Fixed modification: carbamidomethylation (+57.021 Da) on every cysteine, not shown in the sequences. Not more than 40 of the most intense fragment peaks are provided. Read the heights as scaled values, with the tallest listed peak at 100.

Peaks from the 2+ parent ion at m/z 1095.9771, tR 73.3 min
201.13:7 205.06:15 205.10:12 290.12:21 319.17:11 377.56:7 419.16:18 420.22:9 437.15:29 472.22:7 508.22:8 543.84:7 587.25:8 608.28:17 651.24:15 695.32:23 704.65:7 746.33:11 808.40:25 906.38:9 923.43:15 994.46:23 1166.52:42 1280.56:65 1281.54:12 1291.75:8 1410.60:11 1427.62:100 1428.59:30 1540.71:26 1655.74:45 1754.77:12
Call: TMGM[Oxidation]VDIFNGDADLSGMTGSR
Certainty: 0.90
Could also be: TM[Oxidation]GMVDIFNGDADLSGMTGSR - 0.10
The peaks do not settle the modification site.
Mods: oxidation on M4 | Monoisotopic mass: 2189.9391 Da | Precursor mass error: +0.2 ppm | Bonds covered: 14 of 20 | Species: Homo sapiens | Order not fixed by the main ion series: T1-G3, G10-D11, G16-M17, G19-R21
Interpreted peaks, assuming the first:
205.06 → GM[Oxidation] internal
205.10 → a_2
290.12 → b_3
319.17 → y_3
419.16 → GM[Oxidation]VD internal
420.22 → y_4
437.15 → b_4
587.25 → b_6-CH4SO
608.28 → y_6
651.24 → b_6
695.32 → y_7
746.33 → b_7-H2O
808.40 → y_8
906.38 → y_9-NH3
923.43 → y_9
994.46 → y_10
1166.52 → y_12
1280.56 → y_13
1410.60 → y_14-NH3
1427.62 → y_14
1540.71 → y_15
1655.74 → y_16

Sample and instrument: Species of origin: Homo sapiens. Conditions of this sample: material: laser-microdissected kidney biopsy tissue (FFPE); clinical group: idiopathic nephrotic syndrome. The proteins had been digested by trypsin. Spectra were recorded on Orbitrap Exploris 480 using HCD fragmentation.